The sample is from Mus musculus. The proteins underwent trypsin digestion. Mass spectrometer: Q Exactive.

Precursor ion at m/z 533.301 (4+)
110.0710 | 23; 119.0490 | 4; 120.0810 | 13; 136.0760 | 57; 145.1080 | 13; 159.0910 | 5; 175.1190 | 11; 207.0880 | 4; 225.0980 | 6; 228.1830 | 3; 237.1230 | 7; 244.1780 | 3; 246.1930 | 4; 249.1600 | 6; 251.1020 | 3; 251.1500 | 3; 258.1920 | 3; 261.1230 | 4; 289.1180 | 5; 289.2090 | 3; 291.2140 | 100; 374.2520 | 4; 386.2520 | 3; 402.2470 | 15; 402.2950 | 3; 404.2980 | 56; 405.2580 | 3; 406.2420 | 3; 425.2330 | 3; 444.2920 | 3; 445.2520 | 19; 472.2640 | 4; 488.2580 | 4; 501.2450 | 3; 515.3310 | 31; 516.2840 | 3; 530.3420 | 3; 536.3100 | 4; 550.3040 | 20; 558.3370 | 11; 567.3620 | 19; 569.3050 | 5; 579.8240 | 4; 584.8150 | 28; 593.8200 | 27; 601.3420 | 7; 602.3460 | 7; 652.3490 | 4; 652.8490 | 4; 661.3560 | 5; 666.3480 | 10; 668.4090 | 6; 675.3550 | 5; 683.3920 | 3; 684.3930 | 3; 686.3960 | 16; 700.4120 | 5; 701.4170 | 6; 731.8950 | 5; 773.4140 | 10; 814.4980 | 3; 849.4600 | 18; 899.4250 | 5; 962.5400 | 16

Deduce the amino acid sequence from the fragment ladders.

A neutral mass of 2129.175 Da follows from the precursor at m/z 533.301 with charge 4+.

y series, C-terminal residue first, counted from water plus a proton (19.018):
y1 291.2140: +272.1962 = K(+144.10)
y2 404.2980: +113.0840 = L/I
y3 567.3620: +163.0640 = Y
y4 668.4090: +101.0470 = T
The gap from the last y ion to the whole peptide (MH+) is 1461.77, which corresponds to a gap, not read here

Stepping through the b ions from the N-terminus, beginning from a proton (1.007):
b1 244.1780: +243.1707 = V with the terminal +144.10
b3 445.2520: +201.0740 = possibly N + S (order not shown)
b4 558.3370: +113.0850 = L/I
b5 686.3960: +128.0590 = Q
b6 849.4600: +163.0640 = Y
b7 962.5400: +113.0800 = L/I

The complement of y 668.4090 lies 500.24 from b 962.5400: a gap, not read here

That gives [iTRAQ4plex]-V[201.0740]LQYL[500.24]TYLK[iTRAQ4plex]; these steps do not settle the rest. L = Leu or Ile.

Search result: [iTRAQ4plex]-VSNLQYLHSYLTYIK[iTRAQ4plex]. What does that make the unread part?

SN weighs 201.075, for the gap of 201.0740.
HSYL weighs 500.238, for the gap of 500.24.
Whole peptide: calculated 2129.176 Da, measured 2129.175.

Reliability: almost certain, 99%
Peak identities:
291.2140	y1
136.0760	imm. Y
404.2980	y2
584.8150	b9-H2O^2+
593.8200	b9^2+
110.0710	imm. H
550.3040	b8^2+
445.2520	b3
567.3620	y3
849.4600	b6
962.5400	b7
686.3960	b5
145.1080	cleaved tag
558.3370	b4
666.3480	b10-H2O^2+
773.4140	b12-H2O^2+
225.0980	int(HS)
668.4090	y4
675.3550	b10^2+
731.8950	b11^2+
207.0880	int(HS-H2O)
244.1780	b1
251.1020	int(SY)
251.1500	int(LH)
501.2450	int(YLHS)
530.3420	a4